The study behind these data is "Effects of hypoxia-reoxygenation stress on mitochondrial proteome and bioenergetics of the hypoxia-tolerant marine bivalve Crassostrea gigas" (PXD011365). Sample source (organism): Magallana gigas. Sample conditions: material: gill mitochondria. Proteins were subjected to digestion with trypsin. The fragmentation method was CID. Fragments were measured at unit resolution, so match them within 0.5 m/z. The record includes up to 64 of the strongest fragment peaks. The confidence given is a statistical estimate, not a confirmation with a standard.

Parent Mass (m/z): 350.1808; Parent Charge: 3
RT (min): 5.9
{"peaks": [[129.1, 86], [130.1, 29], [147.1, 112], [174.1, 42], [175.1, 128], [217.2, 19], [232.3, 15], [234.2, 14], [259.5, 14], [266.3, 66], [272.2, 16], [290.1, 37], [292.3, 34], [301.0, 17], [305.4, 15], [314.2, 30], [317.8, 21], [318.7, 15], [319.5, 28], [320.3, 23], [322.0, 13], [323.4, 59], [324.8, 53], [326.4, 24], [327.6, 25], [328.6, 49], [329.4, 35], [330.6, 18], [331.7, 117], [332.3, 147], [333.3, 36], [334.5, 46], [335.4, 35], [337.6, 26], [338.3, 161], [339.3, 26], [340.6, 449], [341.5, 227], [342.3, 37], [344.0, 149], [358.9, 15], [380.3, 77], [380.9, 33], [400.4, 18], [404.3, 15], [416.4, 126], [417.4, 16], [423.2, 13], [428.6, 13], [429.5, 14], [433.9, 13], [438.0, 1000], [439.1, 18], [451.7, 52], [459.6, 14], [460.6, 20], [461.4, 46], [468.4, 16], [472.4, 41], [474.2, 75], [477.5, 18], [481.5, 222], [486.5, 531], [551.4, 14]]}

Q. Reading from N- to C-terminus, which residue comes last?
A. It is lysine (K).

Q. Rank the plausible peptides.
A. SSDVEAAKNK, 0.95

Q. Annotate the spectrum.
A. y1 = 147.1; y5 2+ = 266.3; y7 2+ = 380.3; y8 2+ = 438.0; y9 2+ = 481.5; b2 = 175.1; b3 = 290.1; b9 2+ = 451.7; y1-H2O = 129.1

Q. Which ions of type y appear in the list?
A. y1, y5, y7, y8 and y9.

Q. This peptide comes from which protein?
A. Cytochrome b-c1 complex subunit 2, mitochondrial (A0A8W8MH45), residues 406 to 415; the same sequence is also encoded elsewhere (other genes: 4).

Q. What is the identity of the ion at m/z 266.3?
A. The ion observed at m/z 266.3 is y5 2+. It represents the last 5 residues (AAKNK), charge 2+.